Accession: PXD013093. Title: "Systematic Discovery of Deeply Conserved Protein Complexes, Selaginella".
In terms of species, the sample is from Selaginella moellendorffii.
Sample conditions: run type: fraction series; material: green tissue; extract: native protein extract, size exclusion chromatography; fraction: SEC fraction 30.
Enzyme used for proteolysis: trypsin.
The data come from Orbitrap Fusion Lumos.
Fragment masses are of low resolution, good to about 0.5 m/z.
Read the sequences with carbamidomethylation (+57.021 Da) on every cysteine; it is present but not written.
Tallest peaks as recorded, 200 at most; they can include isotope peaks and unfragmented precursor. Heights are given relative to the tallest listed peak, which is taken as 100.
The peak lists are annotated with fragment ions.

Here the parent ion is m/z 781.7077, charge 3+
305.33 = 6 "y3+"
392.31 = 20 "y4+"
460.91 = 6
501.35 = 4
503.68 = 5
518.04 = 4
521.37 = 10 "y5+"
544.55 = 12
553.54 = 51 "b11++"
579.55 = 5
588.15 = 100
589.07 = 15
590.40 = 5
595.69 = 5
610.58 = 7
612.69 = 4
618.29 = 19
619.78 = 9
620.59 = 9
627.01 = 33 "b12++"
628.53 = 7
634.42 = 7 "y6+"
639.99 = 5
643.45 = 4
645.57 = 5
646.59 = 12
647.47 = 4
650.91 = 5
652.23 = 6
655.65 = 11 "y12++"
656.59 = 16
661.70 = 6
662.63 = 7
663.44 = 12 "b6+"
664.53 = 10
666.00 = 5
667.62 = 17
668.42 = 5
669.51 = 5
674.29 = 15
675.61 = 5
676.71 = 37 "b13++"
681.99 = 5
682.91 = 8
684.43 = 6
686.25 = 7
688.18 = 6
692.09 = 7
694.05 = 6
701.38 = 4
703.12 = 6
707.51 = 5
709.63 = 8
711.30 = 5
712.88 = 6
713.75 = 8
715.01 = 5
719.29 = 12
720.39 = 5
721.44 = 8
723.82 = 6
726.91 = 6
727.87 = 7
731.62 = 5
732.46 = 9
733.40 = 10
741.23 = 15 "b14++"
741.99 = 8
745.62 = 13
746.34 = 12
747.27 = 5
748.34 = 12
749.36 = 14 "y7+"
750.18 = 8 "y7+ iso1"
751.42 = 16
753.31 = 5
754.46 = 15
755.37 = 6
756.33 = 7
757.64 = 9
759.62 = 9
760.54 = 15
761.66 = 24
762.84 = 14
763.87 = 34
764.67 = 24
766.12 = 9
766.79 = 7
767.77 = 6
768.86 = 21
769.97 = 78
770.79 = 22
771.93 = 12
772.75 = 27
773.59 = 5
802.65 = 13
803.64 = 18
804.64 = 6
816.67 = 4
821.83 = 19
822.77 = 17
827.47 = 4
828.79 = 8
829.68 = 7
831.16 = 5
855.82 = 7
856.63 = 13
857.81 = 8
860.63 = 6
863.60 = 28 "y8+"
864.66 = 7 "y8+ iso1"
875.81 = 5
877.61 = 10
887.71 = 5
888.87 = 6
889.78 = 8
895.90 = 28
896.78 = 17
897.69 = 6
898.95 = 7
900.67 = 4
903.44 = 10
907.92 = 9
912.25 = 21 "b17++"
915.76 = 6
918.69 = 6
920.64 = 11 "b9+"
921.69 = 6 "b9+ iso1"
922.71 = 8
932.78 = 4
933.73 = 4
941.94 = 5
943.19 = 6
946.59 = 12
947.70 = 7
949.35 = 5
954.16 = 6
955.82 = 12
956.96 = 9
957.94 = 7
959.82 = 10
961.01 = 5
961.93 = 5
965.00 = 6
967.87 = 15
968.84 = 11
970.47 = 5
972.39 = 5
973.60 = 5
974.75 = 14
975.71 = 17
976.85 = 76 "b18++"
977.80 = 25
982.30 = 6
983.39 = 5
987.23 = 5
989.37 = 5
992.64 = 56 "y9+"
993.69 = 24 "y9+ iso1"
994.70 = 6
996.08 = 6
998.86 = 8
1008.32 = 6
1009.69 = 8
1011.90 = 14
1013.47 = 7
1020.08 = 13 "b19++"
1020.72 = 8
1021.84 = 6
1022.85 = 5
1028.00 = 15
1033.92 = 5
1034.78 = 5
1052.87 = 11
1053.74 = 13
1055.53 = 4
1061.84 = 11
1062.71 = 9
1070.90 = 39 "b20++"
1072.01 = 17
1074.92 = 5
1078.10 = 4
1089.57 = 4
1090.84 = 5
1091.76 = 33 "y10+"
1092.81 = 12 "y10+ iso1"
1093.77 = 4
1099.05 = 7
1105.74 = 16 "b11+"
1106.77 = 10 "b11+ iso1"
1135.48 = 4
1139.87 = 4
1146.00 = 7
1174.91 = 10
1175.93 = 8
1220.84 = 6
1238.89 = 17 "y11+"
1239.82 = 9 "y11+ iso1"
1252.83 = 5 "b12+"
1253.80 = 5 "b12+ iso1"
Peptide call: HPDAEISAVNAFVENDLESTGK
Confidence: 0.99
PTMs: none
Precursor mass error: -0.6 ppm
Cleavages seen: 13 of 21
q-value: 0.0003
Measured neutral mass: 2342.101 Da
Residues the ladder does not order: H1-I6, S7-V9, G21-K22